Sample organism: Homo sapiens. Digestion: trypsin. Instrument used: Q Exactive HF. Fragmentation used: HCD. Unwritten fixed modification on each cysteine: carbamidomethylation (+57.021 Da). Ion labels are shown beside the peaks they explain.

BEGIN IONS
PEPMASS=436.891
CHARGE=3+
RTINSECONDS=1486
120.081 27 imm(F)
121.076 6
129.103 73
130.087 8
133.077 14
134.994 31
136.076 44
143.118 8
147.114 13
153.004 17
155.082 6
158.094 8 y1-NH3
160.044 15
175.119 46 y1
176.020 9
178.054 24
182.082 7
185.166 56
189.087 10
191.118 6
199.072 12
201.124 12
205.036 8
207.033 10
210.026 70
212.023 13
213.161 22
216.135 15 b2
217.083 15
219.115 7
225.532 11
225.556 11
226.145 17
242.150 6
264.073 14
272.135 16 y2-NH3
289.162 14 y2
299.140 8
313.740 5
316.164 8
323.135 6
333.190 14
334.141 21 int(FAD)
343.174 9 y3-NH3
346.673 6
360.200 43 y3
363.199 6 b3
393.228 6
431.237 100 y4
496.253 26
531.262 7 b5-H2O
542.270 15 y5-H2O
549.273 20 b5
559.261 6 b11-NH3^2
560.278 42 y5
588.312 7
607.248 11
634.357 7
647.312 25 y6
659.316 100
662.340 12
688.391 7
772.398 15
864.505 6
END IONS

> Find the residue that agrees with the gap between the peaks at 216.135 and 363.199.
The two peaks differ by 147.064; this matches phenylalanine (F), residue mass 147.068.

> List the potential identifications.
SKFADLSEAANR
Reliability: 99%
Other candidates: none close

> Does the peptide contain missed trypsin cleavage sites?
1, C-terminal to K2.

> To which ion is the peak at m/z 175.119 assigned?
mz=175.119; ion=y1; description=the last residue (R), charge 1+

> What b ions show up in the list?
b2, b3 and b5.